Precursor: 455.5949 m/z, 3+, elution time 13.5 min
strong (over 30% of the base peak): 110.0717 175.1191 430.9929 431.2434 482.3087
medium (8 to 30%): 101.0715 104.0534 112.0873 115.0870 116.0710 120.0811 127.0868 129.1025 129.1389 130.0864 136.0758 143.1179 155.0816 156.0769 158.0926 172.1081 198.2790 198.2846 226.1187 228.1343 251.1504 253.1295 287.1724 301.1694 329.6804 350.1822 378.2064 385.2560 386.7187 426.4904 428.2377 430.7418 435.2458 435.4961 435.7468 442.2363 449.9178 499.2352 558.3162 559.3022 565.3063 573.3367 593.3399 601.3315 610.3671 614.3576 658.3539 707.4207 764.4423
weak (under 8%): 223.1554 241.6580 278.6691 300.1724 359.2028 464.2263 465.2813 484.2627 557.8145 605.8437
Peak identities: {"y1": 175.1191, "y3": 385.2560, "y4": 482.3087, "y4^2+": 241.6580, "y5": 610.3671, "y6": 707.4207, "y7": 764.4423, "y10^2+": 557.8145, "y11^2+": 614.3576, "b2": 251.1504, "b5": 601.3315, "b5^2+": 301.1694, "b6": 658.3539, "b6^2+": 329.6804, "b7^2+": 378.2064, "b8^2+": 442.2363, "y1-NH3": 158.0926, "y4-NH3": 465.2813, "y5-NH3": 593.3399, "y11-NH3^2+": 605.8437, "a2": 223.1554, "a5": 573.3367, "p-NH3^3+": 449.9178, "int(GP-CO)": 127.0868, "int(GP)": 155.0816, "int(PQ)": 226.1187, "immonium Q": 101.0715, "immonium H": 110.0717, "immonium R-NH3": 112.0873, "y10^2+ M+1": 558.3162}
Best candidate: HLRGHGPQPPLR
Posterior probability: 99%
Chemical formula: C60H97N23O14
Monoisotopic mass: 1363.7585 Da
Error: +3.2 ppm
Explained intensity: 53%
Cleavages seen: 8 of 11
From protein: Zinc finger protein 579 (ZNF579, Q8NAF0)
Protein positions: 90-101
Species: Homo sapiens
Measured neutral mass: 1363.763 Da
Residues whose order the peaks leave open: R3-H5, P10-L11

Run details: Sample origin: Homo sapiens. Conditions of this sample: strain: HEK293; material: cells; fraction: 02. The proteins underwent trypsin digestion. These are HCD spectra.